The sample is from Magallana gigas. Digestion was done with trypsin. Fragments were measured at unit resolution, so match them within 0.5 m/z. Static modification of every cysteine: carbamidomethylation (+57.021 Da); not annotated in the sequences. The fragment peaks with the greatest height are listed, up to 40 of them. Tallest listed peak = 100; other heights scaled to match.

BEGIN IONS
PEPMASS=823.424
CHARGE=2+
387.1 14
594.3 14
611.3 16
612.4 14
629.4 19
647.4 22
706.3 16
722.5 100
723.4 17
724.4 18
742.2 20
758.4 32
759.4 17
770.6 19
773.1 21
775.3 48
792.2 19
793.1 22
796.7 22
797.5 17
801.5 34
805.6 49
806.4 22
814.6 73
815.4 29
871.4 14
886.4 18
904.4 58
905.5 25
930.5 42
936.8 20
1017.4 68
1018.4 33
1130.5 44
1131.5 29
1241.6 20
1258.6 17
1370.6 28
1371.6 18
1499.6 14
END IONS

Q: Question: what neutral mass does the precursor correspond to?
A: Neutral mass = 2 × (m/z − 1.00728) = 1644.833 Da.

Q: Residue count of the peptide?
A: It contains 14 residues.

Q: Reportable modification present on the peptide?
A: No reportable modification.

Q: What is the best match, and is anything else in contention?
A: TTGQQLLEQNKEEK - almost certain

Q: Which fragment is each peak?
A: y3-H2O 387.1, b6-H2O 611.3, b6 629.4, y5 647.4, y12++ 722.5, b7-H2O 724.4, b7 742.2, y13++ 773.1, y6 775.3, p-H2O++ 814.6, b8 871.4, y7-H2O 886.4, y7 904.4, y7 13C 905.5, y8 1017.4, y8 13C 1018.4, y9 1130.5, y9 13C 1131.5, b11 1241.6, y10 1258.6, b12 1370.6, b12 13C 1371.6, b13 1499.6

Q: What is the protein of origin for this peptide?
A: Uncharacterized protein (A0A8W8L0H1), residues 220 to 233; the same sequence is also encoded elsewhere (other genes: 2).